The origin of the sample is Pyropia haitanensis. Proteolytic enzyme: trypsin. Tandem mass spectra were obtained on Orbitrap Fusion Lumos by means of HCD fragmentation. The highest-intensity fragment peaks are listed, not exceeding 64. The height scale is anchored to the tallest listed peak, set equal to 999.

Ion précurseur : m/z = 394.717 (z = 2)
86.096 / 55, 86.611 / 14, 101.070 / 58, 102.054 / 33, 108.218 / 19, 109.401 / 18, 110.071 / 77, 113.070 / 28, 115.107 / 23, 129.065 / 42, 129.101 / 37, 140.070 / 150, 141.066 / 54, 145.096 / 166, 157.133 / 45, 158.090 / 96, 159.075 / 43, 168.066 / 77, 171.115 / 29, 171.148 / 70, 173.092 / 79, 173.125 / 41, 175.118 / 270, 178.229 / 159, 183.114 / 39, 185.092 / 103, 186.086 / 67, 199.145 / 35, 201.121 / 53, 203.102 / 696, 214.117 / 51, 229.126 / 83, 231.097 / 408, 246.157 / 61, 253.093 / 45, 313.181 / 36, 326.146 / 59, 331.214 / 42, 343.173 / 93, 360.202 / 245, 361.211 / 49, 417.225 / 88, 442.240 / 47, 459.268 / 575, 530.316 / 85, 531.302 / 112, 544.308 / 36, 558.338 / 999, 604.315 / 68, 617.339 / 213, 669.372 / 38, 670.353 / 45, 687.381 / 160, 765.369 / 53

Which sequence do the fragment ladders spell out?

A precursor at m/z 394.717 with charge 2+ means a neutral mass of 787.419 Da.

y ladder as read from the C-terminus, with water plus a proton (19.018) as the base:
y1 175.118: +156.100 = R
y2 246.157: +71.039 = A
y3 360.202: +114.045 = N
y4 459.268: +99.066 = V
y5 558.338: +99.070 = V
y6 687.381: +129.043 = E
Spacing between the final y ion and MH+: 101.05 = T

Match: TEVVNAR, calculated mass 787.419 Da.

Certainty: very high
Fragment matches:
imm(E): 102.054
y1-NH3: 158.090
internal VV-CO: 171.148
y1: 175.118
internal NA: 186.086
internal VV: 199.145
a2: 203.102
y2-NH3: 229.126
b2: 231.097
y2: 246.157
y3-NH3: 343.173
y3: 360.202
y4-NH3: 442.240
y4: 459.268
y5: 558.338
y6-H2O: 669.372
y6-NH3: 670.353
y6: 687.381